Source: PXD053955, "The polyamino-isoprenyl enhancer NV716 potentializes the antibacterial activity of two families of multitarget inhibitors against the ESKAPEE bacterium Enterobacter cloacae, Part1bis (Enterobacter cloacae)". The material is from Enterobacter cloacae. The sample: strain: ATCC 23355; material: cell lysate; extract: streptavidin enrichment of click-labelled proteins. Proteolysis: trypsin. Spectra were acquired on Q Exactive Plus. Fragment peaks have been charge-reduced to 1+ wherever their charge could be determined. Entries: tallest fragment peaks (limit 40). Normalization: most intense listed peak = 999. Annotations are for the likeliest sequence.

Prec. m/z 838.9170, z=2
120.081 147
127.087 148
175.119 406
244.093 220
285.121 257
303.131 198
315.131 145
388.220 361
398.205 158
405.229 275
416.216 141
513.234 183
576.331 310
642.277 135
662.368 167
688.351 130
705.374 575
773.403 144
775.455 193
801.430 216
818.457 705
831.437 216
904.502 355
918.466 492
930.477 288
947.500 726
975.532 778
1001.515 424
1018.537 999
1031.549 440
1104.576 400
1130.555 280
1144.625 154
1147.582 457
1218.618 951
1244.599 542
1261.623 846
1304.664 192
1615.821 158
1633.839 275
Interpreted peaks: {"y1": 175.119, "y3": 405.229, "y4": 576.331, "y5": 705.374, "y6": 818.457, "y7": 947.500, "y8": 1018.537, "y9": 1147.582, "y10": 1261.623, "b4": 303.131, "b5": 416.216, "y5-17": 688.351, "y6-17": 801.430, "y7-17": 930.477, "y8-17": 1001.515, "y9-17": 1130.555, "y10-17": 1244.599, "b4-18": 285.121, "b5-18": 398.205, "b6-17": 513.234, "b7-17": 642.277, "a5": 388.220, "NE internal": 244.093, "NEA internal": 315.131}
Suggested sequence: ASSGLNEAEIEK(carb)MVR
Estimated confidence: fairly confident, 90%
Mods: carbamylation on K12; Mass error: -0.3 ppm; Protein: Chaperone protein DnaK (dnaK, A0A156Q0I9); Location: 503-517; Taxon: Enterobacter cloacae; Measured neutral mass: 1675.819 Da; Order not fixed by the main ion series: A1-G4, M13-V14